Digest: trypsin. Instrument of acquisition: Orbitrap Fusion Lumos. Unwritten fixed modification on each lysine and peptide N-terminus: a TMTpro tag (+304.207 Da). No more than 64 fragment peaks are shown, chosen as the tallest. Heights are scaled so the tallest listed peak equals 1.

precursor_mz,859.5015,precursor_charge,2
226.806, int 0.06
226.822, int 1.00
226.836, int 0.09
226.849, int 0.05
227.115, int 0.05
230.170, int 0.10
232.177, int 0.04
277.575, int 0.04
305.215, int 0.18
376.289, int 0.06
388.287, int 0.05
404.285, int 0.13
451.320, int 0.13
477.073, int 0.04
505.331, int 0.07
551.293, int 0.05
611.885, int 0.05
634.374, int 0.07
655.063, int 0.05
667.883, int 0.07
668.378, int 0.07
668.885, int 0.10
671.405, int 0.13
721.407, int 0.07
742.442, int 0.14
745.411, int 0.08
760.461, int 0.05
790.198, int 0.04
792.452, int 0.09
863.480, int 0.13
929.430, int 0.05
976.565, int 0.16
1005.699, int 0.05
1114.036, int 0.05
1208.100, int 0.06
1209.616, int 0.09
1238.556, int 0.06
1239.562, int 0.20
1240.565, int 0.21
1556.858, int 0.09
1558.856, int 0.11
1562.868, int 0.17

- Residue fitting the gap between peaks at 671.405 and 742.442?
  The gap amounts to 71.037; the matching residue is alanine (A) at residue mass 71.037.

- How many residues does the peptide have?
  11 residues.

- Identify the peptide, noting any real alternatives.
  VTESAALAGYK
Chance of being right: 99%
Alternatives: none close

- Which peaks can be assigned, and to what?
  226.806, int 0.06 [?]
226.822, int 1.00 [?]
226.836, int 0.09 [?]
226.849, int 0.05 [?]
227.115, int 0.05 [?]
230.170, int 0.10 [?]
232.177, int 0.04 [?]
277.575, int 0.04 [?]
305.215, int 0.18 [intact tag]
376.289, int 0.06 [a1]
388.287, int 0.05 [?]
404.285, int 0.13 [b1]
451.320, int 0.13 [y1]
477.073, int 0.04 [?]
505.331, int 0.07 [b2]
551.293, int 0.05 [?]
611.885, int 0.05 [?]
634.374, int 0.07 [b3]
655.063, int 0.05 [?]
667.883, int 0.07 [?]
668.378, int 0.07 [?]
668.885, int 0.10 [?]
671.405, int 0.13 [y3]
721.407, int 0.07 [b4]
742.442, int 0.14 [y4]
745.411, int 0.08 [?]
760.461, int 0.05 [?]
790.198, int 0.04 [?]
792.452, int 0.09 [?]
863.480, int 0.13 [b6]
929.430, int 0.05 [?]
976.565, int 0.16 [b7]
1005.699, int 0.05 [?]
1114.036, int 0.05 [?]
1208.100, int 0.06 [?]
1209.616, int 0.09 [?]
1238.556, int 0.06 [?]
1239.562, int 0.20 [?]
1240.565, int 0.21 [?]
1556.858, int 0.09 [?]
1558.856, int 0.11 [?]
1562.868, int 0.17 [?]